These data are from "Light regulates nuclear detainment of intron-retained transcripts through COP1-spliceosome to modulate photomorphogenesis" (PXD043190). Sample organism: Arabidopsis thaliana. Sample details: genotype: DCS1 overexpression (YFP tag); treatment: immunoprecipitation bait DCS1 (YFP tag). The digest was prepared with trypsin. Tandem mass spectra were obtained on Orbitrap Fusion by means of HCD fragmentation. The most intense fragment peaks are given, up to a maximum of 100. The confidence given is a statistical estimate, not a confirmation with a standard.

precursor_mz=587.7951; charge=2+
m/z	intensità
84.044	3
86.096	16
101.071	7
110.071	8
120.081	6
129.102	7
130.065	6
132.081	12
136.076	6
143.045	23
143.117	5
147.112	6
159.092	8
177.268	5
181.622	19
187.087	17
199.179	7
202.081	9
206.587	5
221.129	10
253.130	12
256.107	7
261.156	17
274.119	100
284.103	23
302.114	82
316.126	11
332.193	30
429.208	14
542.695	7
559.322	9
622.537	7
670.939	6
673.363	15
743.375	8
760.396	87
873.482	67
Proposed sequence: DWLSNNIANK
Est. probability: 99%
Modifications: none; Molecular formula: C51H79N15O17; Precursor mass error: -1.9 ppm; Intensity explained: 74%; Backbone bonds with an ion: 7 of 9; Cleavage: one end was not made by the enzyme
Identified fragments: 86.10 -> imm(L/I) | 129.10 -> y1-18 | 147.11 -> y1 | 159.09 -> imm(W) | 202.08 -> int SN | 261.16 -> y2 | 274.12 -> a2 | 284.10 -> b2-18 | 302.11 -> b2 | 316.13 -> int SNN | 332.19 -> y3 | 429.21 -> int LSNN | 559.32 -> y5 | 673.36 -> y6 | 743.38 -> y7-17 | 760.40 -> y7 | 873.48 -> y8